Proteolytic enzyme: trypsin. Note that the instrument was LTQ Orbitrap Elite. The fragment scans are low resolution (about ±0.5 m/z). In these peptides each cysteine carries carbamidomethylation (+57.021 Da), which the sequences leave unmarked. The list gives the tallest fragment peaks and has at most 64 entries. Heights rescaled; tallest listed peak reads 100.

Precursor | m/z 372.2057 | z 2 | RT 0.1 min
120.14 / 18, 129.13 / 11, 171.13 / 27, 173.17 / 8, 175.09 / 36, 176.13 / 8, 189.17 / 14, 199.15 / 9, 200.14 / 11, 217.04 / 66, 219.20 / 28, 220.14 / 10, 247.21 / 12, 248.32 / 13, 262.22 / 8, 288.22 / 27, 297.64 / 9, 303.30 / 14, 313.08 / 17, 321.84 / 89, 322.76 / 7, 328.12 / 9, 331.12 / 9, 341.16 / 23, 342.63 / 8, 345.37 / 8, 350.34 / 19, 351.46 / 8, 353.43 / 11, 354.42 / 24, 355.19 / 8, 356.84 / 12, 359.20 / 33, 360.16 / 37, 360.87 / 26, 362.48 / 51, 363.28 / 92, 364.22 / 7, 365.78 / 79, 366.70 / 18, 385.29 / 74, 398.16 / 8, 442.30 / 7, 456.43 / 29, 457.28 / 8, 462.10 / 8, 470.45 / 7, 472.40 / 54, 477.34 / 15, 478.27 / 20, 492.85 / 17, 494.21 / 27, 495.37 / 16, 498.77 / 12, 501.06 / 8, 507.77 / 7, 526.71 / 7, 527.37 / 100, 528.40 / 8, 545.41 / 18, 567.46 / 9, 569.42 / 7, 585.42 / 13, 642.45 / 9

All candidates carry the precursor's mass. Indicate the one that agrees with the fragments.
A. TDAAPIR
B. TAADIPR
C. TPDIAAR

Answer: A, TDAAPIR. The b and y ions that match come to 10 for A, 8 for B and 6 for C.

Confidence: almost certain, 98%
Identified fragments:
175.09,y1
189.17,a2
199.15,b2-18
217.04,b2
288.22,y2 or b3
321.84,y6(2+)
341.16,b4-18
359.20,b4
363.28,precursor-18(2+)
385.29,y3
456.43,y4
457.28,y4 13C
527.37,y5
528.40,y5 13C
569.42,b6
642.45,y6